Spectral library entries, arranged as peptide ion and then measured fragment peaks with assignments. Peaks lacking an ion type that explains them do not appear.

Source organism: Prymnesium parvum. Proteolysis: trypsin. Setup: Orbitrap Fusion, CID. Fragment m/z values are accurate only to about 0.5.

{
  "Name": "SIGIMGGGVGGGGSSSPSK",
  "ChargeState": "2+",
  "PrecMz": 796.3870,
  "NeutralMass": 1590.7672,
  "m_z": [820.42, 1090.52, 772.44, 1221.71, 787.29, 696.31, 754.37, 1033.50, 331.20, 763.52, 418.15, 919.49, 1261.54, 371.15, 1174.48, 611.20, 649.39, 343.29, 502.30, 655.38],
  "intensity": [100.0, 75.8, 42.7, 42.5, 40.1, 39.4, 24.6, 23.5, 21.3, 19.1, 16.3, 14.8, 14.4, 11.9, 11.4, 11.1, 11.0, 10.8, 9.8, 9.6],
  "annotation": ["y10", "y14", "b9", "y15", "precursor-H2O^2", "y17^2", "b9-H2O", "y13", "y3", "y9", "y4", "y11", "b16", "b4", "b15", "y15^2", "y7", "a4", "b5", "b8-H2O"]
}
Estimated confidence: very high, 99%

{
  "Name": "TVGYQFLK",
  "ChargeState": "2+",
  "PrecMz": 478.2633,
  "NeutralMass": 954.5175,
  "m_z": [755.44, 173.13, 201.12, 469.36, 809.39, 258.22, 698.46, 421.18],
  "intensity": [100.0, 34.0, 26.6, 14.3, 2.7, 2.3, 2.3, 1.6],
  "annotation": ["y6", "a2", "b2", "precursor-H2O^2", "b7", "b3", "y5", "b4"]
}
Estimated confidence: very high, 98%

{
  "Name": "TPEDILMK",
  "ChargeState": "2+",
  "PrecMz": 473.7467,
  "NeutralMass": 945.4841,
  "m_z": [423.23, 748.37, 464.77, 749.40, 199.17, 619.30, 845.46, 278.12, 171.14, 504.29, 669.36, 391.25, 846.45, 147.15, 443.06, 782.43, 620.43, 800.37, 328.19, 556.24, 670.40],
  "intensity": [100.0, 48.7, 29.3, 21.1, 20.6, 15.0, 14.6, 12.1, 11.0, 9.5, 9.3, 8.5, 6.9, 6.0, 5.6, 5.3, 5.3, 4.3, 4.2, 4.0, 3.4],
  "annotation": ["y7^2", "y6", "precursor-H2O^2", "y6 iso1", "b2", "y5", "y7", "y2", "a2", "y4", "b6", "y3", "y7 iso1", "y1", "b4", "b7-H2O", "y5 iso1", "b7", "b3", "b5", "b6 iso1"]
}
Estimated confidence: very high, 99%